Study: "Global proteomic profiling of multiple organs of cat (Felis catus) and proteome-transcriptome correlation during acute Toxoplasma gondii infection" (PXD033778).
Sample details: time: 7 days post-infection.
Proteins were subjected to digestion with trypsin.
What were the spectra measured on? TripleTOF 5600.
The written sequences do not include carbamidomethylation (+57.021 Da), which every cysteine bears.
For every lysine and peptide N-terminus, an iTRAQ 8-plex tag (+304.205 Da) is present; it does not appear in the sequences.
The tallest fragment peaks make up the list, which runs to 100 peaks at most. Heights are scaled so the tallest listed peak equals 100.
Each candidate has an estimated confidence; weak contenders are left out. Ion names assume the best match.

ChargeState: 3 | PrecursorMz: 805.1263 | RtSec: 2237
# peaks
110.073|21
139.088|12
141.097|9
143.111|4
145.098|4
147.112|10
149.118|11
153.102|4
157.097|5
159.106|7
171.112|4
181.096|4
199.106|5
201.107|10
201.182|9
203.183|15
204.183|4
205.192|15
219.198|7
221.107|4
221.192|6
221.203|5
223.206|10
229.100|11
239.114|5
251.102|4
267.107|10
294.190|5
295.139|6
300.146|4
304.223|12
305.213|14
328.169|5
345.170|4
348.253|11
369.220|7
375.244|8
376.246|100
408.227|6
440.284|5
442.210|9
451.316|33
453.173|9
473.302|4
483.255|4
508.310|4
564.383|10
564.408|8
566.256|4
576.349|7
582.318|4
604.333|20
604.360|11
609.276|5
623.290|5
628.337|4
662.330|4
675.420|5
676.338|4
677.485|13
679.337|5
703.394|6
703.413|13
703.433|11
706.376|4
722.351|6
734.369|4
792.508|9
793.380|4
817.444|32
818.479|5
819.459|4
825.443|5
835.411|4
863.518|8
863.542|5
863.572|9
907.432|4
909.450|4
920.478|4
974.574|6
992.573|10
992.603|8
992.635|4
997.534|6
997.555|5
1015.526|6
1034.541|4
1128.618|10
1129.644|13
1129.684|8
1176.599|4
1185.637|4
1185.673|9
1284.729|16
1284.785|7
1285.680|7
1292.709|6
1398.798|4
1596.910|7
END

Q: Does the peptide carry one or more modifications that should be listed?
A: No, nothing to report.

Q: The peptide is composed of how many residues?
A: 17 amino acid residues.

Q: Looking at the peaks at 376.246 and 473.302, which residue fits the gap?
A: The step is 97.056; proline (P) has residue mass 97.053 and matches it.

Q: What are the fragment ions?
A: 451.316 is y1 +K, 564.408 is y2 +L, 677.485 is y3 +L, 792.508 is y4 +D, 863.542 is y5 +A, 992.603 is y6 +E, 1129.644 is y7 +H, 1398.798 is y10 +LGV, 1596.910 is y12 +PT, 376.246 is b1 +A, 473.302 is b2 +P, 604.333 is b3 +M, 703.413 is b4 +V, 817.444 is b5 +N, 1128.618 is b8 +PTL, 1185.673 is b9 +G, 1284.729 is b10 +V, 974.574 is y6-18, 997.534 is b7-18, 348.253 is a1, 576.349 is a3, 157.097 is int GV, 171.112 is int LG, 181.096 is int PT-18, 199.106 is int PT, 229.100 is int PM, 239.114 is int HE-28, 267.107 is int HE, 328.169 is int PMV, 442.210 is int PMVN, 453.173 is int HEAD, 110.073 is imm H, 305.213 is tag ion

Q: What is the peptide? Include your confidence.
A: APMVNPTLGVHEADLLK - 99%